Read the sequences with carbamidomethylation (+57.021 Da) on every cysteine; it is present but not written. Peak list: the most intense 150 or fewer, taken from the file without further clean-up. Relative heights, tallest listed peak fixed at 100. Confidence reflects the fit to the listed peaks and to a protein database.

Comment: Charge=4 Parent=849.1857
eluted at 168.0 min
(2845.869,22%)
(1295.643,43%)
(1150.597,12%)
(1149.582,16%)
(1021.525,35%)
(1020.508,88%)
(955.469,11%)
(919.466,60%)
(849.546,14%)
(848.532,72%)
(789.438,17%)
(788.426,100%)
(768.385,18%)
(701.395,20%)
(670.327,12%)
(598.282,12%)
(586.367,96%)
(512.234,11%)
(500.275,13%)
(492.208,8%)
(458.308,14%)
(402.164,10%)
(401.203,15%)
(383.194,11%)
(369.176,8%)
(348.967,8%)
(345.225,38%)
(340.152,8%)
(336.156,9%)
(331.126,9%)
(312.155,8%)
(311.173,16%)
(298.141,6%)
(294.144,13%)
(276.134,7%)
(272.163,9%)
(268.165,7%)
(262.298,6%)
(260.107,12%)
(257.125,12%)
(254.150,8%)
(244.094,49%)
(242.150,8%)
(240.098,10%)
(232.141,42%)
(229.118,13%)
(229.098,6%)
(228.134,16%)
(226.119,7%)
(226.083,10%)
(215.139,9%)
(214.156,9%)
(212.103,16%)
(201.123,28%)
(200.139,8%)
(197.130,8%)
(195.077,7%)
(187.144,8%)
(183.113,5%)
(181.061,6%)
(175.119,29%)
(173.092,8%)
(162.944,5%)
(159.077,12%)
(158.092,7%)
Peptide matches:
1. SAQDLTAVVQTLLQQMQDKFQTMSDQIIGR (good, 90%)
Mods: none | Elemental formula: C144H241N41O49S2 | Calculated mass: 3392.7068 Da | Precursor error: +2.0 ppm | Intensity explained: 66%
Fragment ions:
y1-NH3 158.092
b2 159.077
int. TA 173.092
y1 175.119
int. LT-CO 187.144
int. LT-H2O 197.130
int. VQ-CO 200.139
int. DL-CO 201.123
int. LQ-CO 214.156
int. LT 215.139
int. VQ 228.134
int. DL 229.118
y2 232.141
int. LQ 242.150
int. QD 244.094
int. TAV-H2O 254.150
int. QQ 257.125
int. QM 260.107
int. TAV 272.163
int. FQ 276.134
int. SDQ 331.126
y3 345.225
int. DLTA 401.203
b4 402.164
y4 458.308
y5 586.367
b6-H2O 598.282
y6 701.395
b8-H2O 768.385
y7 788.426
y8 919.466
y9 1020.508
y11 1295.643

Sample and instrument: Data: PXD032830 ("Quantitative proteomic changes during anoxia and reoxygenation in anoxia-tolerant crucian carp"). Tissue lysis, acetone precipitation, reduction and alkylation, trypsin digestion, ZipTip C18 cleanup; nano-LC on a 50 cm PepMap C18 column with a Q Exactive, data-dependent top-10 HCD, label-free quantification. The sample: organism: Carassius carassius. Digestion of the proteins employed trypsin. Measured on Q Exactive.